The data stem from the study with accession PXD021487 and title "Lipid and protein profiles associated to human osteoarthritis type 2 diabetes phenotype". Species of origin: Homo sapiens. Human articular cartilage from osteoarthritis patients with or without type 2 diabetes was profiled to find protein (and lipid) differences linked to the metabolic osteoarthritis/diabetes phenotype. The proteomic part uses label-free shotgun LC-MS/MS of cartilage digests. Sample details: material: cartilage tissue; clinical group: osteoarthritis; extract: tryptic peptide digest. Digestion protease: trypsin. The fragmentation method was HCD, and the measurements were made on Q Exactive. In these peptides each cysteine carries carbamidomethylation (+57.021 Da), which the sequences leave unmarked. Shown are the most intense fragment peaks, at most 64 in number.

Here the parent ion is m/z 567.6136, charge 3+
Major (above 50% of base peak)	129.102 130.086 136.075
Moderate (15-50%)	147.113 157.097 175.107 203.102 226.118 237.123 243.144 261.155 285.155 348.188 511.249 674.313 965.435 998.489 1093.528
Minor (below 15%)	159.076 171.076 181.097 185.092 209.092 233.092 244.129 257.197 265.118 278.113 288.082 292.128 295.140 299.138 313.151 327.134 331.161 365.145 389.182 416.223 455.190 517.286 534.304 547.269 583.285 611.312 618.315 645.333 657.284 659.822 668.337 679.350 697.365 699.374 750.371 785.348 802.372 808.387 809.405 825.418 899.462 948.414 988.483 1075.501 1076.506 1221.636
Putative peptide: TTYNKKYQYYSNK (firm, 99%)
Modifications: none
Elemental formula: C78H113N19O24
Calculated mass: 1699.8206 Da
Mass error: -0.9 ppm
Bond coverage: 11 of 12
Protein match: Phospholipase A2, membrane associated (PLA2G2A, P14555)
Location: 123-135
Interpreted peaks:
y1+: 147.113
y2+: 261.155
y3+: 348.188
y4+: 511.249
y5+: 674.313
y6+: 802.372
y7+: 965.435
y8+: 1093.528
y8++: 547.269
y9++: 611.312
y10++: 668.337
b2+: 203.102
b7+: 899.462
y1-H2O+: 129.102
y1-NH3+: 130.086
y2-H2O+: 243.144
y2-NH3+: 244.129
y3-NH3+: 331.161
y5-NH3+: 657.284
y6-NH3+: 785.348
y7-NH3+: 948.414
y8-NH3+: 1076.506
y10-NH3++: 659.822
b2-H2O+: 185.092
a2+: 175.107
int. TY-CO: 237.123
int. KK: 257.197
int. TY: 265.118
int. YN: 278.113
int. YQ: 292.128
int. YY-CO: 299.138
int. YY: 327.134
int. YSN: 365.145
int. YQY: 455.190
int. YNKK: 534.304
int. KYQY: 583.285
Imm-Y: 136.075